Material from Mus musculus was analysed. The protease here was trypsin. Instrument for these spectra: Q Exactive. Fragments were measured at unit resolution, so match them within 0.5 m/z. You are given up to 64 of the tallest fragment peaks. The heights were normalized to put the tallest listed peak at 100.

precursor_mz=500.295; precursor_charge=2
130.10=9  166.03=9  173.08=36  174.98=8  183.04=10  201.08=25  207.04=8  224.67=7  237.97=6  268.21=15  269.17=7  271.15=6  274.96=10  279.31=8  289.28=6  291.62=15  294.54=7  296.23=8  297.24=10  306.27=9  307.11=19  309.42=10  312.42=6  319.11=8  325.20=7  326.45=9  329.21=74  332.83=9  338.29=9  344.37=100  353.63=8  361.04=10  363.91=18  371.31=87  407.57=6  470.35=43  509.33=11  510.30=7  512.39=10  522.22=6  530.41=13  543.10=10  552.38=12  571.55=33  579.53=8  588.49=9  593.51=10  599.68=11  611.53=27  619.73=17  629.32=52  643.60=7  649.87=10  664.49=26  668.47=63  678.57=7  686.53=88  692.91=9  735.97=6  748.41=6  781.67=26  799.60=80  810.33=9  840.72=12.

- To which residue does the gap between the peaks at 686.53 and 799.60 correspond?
  Gap of 113.07 observed, consistent with residue mass 113.08 for leucine or isoleucine (L/I).

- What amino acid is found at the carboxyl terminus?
  That is arginine (R).

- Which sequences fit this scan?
  1. SLLDTVPVR (prob. 0.99)

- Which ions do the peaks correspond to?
  y(1) = 174.98, y(3) = 371.31, y(4) = 470.35, y(5) = 571.55, y(6) = 686.53, y(7) = 799.60, b(2) = 201.08, b(5) = 530.41, b(6) = 629.32, b(3)-H2O = 296.23, b(5)-H2O = 512.39, b(6)-H2O = 611.53, a(2) = 173.08

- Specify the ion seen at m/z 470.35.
  m/z 470.35 corresponds to y(4), i.e. the last 4 residues (VPVR), charge 1+.

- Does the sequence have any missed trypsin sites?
  No.